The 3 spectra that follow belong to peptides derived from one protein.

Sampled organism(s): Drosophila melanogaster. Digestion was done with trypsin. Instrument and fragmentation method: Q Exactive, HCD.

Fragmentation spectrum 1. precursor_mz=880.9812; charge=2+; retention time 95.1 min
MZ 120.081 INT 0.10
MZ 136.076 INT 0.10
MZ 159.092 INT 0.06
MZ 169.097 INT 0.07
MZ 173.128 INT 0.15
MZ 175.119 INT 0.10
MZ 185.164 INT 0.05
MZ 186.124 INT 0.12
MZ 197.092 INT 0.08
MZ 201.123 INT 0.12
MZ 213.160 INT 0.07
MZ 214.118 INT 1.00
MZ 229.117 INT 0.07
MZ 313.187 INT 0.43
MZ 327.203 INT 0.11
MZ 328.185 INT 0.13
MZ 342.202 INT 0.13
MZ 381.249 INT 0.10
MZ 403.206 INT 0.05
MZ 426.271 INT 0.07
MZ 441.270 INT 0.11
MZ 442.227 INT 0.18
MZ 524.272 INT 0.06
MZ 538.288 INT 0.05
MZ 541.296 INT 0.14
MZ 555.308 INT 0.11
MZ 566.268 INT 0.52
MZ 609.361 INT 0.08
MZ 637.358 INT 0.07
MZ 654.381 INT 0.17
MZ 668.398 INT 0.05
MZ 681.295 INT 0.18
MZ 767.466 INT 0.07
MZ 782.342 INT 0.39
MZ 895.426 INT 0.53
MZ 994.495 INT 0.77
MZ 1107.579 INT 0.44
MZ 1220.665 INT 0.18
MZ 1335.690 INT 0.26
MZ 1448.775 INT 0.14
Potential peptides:
1. VNVLDLIVLTDYNNR: 99%
What each peak is: 214.118: b2, 994.495: y8, 895.426: y7, 566.268: y4, 1107.579: y9, 313.187: b3, 782.342: y6, 1335.690: y11, 681.295: y5, 1220.665: y10, 442.227: int(NVLD), 654.381: b6, 541.296: b5, 1448.775: y12, 342.202: int(LDL), 328.185: int(VLD), 186.124: a2, 201.123: int(LD-CO), 327.203: int(NVL), 441.270: int(VLDL), 175.119: y1, 136.076: Y immonium, 197.092: b2-NH3, 213.160: int(VL), 767.466: b7, 637.358: b6-NH3, 426.271: b4, 229.117: int(LD), 524.272: b5-NH3, 185.164: int(VL-CO), 403.206: y3

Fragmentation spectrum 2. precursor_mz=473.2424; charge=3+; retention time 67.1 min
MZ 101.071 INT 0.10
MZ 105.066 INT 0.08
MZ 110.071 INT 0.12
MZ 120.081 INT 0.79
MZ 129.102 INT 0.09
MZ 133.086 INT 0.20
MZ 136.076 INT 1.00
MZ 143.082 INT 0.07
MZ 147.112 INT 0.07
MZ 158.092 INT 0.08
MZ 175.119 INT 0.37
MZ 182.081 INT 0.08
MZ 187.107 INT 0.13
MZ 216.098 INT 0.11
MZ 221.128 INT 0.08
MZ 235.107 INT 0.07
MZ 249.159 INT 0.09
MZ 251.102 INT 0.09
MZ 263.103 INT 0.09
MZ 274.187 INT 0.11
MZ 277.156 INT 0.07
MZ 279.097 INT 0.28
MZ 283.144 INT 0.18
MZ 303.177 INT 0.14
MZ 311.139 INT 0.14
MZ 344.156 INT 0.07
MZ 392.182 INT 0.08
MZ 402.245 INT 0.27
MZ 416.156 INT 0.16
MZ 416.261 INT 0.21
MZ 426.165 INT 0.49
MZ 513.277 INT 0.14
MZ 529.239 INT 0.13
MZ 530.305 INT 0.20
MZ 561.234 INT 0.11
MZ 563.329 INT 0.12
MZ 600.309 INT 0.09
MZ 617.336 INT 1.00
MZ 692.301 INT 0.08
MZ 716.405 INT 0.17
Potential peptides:
1. YDFYLVSQQVR: 99%
What each peak is: 617.336: y5, 136.076: Y immonium, 120.081: F immonium, 426.165: b3, 175.119: y1, 279.097: b2, 402.245: y3, 530.305: y4, 283.144: int(FY-CO), 716.405: y6, 513.277: y4-NH3, 311.139: int(FY), 187.107: int(VS), 274.187: y2, 216.098: int(SQ), 101.071: Q immonium, 263.103: int(DF), 251.102: a2, 249.159: int(YL-CO), 600.309: y5-NH3, 158.092: y1-NH3, 344.156: int(SQQ), 235.107: int(DF-CO), 277.156: int(YL)

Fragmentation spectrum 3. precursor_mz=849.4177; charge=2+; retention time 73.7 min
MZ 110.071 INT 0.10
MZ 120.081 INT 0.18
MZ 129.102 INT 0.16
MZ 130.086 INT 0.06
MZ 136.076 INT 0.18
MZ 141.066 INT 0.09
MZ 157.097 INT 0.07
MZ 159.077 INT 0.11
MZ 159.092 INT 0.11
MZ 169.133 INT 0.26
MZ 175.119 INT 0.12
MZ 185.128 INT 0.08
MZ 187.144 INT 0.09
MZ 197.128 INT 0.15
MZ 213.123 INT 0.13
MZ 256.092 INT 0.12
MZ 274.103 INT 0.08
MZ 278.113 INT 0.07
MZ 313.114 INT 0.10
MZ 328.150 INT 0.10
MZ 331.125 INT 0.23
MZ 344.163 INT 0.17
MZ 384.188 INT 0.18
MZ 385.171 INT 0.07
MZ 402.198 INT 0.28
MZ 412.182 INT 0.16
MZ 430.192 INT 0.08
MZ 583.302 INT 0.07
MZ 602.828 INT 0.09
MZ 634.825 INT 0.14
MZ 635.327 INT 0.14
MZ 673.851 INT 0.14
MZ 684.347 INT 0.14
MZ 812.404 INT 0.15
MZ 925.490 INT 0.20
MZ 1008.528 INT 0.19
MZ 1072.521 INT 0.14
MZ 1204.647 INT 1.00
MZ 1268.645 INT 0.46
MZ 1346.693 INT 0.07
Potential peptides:
1. GTDGVPVM[Oxidation]LQTNFFR: 99%
What each peak is: 1204.647: y10-CH4SO, 1268.645: y10, 402.198: a5, 331.125: b4, 925.490: y7, 1008.528: y8-CH4SO, 120.081: F immonium, 344.163: int(PVM[Oxidation]), 412.182: b5-H2O, 812.404: y6, 1072.521: y8, 635.327: y10²⁺ iso1, 684.347: y5, 634.825: y10²⁺, 256.092: b3-H2O, 175.119: y1, 159.077: b2, 313.114: b4-H2O, 602.828: y10-CH4SO²⁺, 141.066: b2-H2O, 274.103: b3, 430.192: b5, 583.302: y4

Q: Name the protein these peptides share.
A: Protein piwi (piwi, Q9VKM1).

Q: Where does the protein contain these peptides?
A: GTDGVPVMLQTNFFR (91-105), VNVLDLIVLTDYNNR (284-298), YDFYLVSQQVR (757-767).

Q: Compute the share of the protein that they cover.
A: Sequence coverage is 5% (41 of 843 residues).